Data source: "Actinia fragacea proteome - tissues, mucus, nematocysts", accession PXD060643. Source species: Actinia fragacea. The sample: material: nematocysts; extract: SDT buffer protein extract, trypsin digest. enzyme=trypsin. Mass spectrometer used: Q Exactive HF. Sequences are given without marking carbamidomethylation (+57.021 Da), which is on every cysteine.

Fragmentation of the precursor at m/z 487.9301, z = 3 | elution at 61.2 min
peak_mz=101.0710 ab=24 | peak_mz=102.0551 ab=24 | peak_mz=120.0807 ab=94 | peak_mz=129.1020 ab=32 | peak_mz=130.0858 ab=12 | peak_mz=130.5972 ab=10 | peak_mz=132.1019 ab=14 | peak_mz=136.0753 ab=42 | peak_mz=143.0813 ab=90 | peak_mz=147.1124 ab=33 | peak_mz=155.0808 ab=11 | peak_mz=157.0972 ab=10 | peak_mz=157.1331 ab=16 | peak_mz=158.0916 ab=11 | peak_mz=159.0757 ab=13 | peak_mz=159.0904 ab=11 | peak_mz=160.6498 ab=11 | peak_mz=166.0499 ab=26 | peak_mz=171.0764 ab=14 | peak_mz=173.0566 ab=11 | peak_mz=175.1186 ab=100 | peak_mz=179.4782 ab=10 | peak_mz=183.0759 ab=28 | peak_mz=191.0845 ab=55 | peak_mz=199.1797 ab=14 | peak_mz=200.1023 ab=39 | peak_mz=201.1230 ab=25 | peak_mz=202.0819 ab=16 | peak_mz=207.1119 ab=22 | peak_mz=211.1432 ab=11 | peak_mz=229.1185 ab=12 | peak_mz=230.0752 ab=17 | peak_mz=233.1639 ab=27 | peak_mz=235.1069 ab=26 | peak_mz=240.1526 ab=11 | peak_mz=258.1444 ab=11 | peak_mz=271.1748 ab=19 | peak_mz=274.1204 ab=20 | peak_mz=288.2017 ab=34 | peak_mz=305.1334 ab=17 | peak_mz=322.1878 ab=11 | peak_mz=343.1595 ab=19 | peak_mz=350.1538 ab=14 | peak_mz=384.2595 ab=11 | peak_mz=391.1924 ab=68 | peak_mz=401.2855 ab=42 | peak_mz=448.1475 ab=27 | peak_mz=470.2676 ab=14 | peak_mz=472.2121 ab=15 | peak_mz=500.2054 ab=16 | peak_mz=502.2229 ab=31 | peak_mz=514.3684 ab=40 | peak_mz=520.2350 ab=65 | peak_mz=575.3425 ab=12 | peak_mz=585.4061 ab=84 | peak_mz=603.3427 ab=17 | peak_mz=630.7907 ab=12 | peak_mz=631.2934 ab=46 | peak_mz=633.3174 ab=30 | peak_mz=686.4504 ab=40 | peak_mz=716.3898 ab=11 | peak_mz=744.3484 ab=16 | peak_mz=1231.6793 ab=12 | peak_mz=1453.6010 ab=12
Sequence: SMNDLNTTAILLR
How sure: 0.99
Monoisotopic mass: 1460.7657 Da; Matched intensity: 29%; Bond coverage: 7 of 12; Measured neutral mass: 1460.768 Da
Ion assignments:
m/z 158.0916: y1-NH3
m/z 175.1186: y1
m/z 191.0845: a2
m/z 271.1748: y2-NH3
m/z 288.2017: y2
m/z 343.1595: NDL internal
m/z 384.2595: y3-NH3
m/z 401.2855: y3
m/z 448.1475: b4
m/z 514.3684: y4
m/z 585.4061: y5
m/z 686.4504: y6